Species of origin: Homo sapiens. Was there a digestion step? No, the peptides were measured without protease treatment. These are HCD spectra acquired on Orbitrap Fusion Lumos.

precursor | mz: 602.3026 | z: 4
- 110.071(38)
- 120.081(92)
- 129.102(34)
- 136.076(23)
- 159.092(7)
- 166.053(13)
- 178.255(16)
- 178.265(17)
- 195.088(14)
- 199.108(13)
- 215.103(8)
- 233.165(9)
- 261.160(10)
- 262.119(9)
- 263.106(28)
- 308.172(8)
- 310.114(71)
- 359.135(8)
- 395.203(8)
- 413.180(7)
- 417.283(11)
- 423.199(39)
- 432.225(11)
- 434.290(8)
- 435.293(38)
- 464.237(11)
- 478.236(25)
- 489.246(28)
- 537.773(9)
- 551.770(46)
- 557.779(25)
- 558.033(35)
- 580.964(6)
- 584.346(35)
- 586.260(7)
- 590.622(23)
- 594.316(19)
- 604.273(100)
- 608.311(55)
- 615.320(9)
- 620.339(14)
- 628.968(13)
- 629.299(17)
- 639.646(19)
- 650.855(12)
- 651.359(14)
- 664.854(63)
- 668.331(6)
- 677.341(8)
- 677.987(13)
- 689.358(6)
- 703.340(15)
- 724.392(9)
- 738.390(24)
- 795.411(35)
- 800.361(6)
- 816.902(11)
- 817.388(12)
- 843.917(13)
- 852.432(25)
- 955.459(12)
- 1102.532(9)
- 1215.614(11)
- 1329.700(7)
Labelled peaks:
y5	604.273
F immonium	120.081
int(DGH)	310.114
b11^2	664.854
b10^2	608.311
b9^2	551.770
int(DGHL)	423.199
H immonium	110.071
b13^2	795.411
y4	489.246
b8^2	478.236
b14^2	852.432
b12^2	738.390
Y immonium	136.076
y6	703.340
int(GH)	195.088
b14-17^2	843.917
y7	817.388
b8	955.459
b10	1215.614
y3	432.225
int(FI)	261.160
int(FI-28)	233.165
b9	1102.532
int(NF)	262.119
b2	215.103
int(GHL)	308.172
y5-18	586.260
y7-17	800.361
Shortlist:
1. VDDKVNFHFILFNNVDGHLY, confident
Modified residues: none | Elemental formula: C113H160N28O31 | Monoisotopic mass: 2405.1804 Da | Precursor error: +0.4 ppm | Matched intensity: 61% | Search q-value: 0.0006 | Protein's organism: Homo sapiens | Precursor neutral mass: 2405.181 Da